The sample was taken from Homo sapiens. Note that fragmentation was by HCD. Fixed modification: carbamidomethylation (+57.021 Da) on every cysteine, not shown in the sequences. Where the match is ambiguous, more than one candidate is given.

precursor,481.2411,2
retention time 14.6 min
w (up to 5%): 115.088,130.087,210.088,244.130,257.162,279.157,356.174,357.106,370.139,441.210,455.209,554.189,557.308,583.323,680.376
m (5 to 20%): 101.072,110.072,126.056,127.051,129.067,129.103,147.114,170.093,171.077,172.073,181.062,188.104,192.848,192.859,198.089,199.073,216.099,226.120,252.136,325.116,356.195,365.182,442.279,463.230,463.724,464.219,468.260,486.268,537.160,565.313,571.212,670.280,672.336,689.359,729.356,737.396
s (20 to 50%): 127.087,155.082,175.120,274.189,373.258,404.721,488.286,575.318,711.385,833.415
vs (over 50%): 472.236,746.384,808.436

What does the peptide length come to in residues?
The peptide is 9 residues long.

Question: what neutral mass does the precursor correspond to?
Multiplying (m/z − 1.00728) by 2 gives a neutral mass of 960.468 Da.

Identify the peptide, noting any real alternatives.
1) QSGNSDVVR: secure

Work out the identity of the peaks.
101.072 is a1 | 172.073 is int GN | 175.120 is y1 | 188.104 is a2 | 198.089 is b2-H2O | 199.073 is b2-NH3 | 216.099 is b2 | 257.162 is y2-NH3 | 274.189 is y2 | 279.157 is y5-H2O 2+ | 365.182 is y7-NH3 2+ | 370.139 is b4-NH3 | 373.258 is y3 | 472.236 is parent-H2O 2+ | 488.286 is y4 | 557.308 is y5-H2O | 571.212 is b6-H2O | 575.318 is y5 | 670.280 is b7-H2O | 672.336 is y6-NH3 | 689.359 is y6 | 729.356 is y7-NH3 | 746.384 is y7 | 833.415 is y8

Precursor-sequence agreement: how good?
Calculation gives m/z 481.2385, hence an error of +5.4 ppm.

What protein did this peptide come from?
Plakophilin-1 (PKP1, Q13835), residues 605 to 613.